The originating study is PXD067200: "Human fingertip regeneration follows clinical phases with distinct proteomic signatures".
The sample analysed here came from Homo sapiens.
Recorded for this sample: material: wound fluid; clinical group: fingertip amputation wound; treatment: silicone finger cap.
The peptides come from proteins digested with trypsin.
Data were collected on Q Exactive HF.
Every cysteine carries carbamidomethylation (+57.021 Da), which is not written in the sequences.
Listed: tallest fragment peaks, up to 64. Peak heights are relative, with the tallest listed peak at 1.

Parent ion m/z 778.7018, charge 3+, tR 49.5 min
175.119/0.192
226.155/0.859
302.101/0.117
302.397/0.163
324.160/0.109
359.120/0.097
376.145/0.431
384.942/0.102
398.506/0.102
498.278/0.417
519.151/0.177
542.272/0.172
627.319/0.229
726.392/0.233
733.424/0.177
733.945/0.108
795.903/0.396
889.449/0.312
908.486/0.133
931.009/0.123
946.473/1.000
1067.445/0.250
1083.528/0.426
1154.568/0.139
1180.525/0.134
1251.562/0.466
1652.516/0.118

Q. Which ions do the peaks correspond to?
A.
175.12: y1 +R
498.28: y4 +HSV
627.32: y5 +E
726.39: y6 +V
889.45: y7 +Y
946.47: y8 +G
1083.53: y9 +H
542.27: y9^2+
1154.57: y10 +A
795.90: y14^2+
908.49: y16^2+ +PK
302.10: b3 +ADD
359.12: b4 +G
519.15: b5 +C
1067.45: b10
1180.53: b11 +I
1251.56: b12 +A
226.16: internal PK

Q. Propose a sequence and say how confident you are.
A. ADDGCPKPPEIAHGYVEHSVR 99%

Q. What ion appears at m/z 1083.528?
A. m/z 1083.528 is assigned as y9, that is, the last 9 residues (HGYVEHSVR), charge 1+.

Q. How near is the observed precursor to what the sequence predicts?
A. We calculate m/z 778.7026, so the error is -1.0 ppm.